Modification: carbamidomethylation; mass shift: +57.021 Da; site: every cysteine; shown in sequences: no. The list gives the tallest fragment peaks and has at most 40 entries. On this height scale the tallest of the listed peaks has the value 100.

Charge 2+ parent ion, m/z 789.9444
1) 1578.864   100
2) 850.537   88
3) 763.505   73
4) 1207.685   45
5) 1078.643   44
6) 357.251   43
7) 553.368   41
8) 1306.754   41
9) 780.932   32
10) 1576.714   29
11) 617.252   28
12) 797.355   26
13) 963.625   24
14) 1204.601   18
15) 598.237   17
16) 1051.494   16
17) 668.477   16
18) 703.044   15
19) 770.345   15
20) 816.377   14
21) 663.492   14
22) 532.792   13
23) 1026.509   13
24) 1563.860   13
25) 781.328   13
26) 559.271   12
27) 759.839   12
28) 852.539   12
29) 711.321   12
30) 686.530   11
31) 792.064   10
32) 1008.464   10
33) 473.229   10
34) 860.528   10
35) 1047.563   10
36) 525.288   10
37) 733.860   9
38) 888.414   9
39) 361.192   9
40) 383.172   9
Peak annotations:
357.251  y3 +PIK
553.368  y5 +PV
763.505  y7 +PI
850.537  y8 +S
963.625  y9 +L
1078.643  y10 +D
1207.685  y11 +E
1306.754  y12 +V
816.377  b8
1026.509  b10 +PI
598.237  b6-H2O
711.321  b7-H2O
1204.601  b12-H2O
780.932  prec-H2O++
1578.864  prec
ID: NGTVEDLSPIPVPIK (confident, 99%)
Chemical formula: C71H119N17O23; Calculated mass: 1577.8665 Da; Intensity explained: 64%; Bonds covered: 8 of 14; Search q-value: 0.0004; Precursor neutral mass: 1577.874 Da

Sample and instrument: Digestion enzyme: trypsin. Source instrument: timsTOF Pro.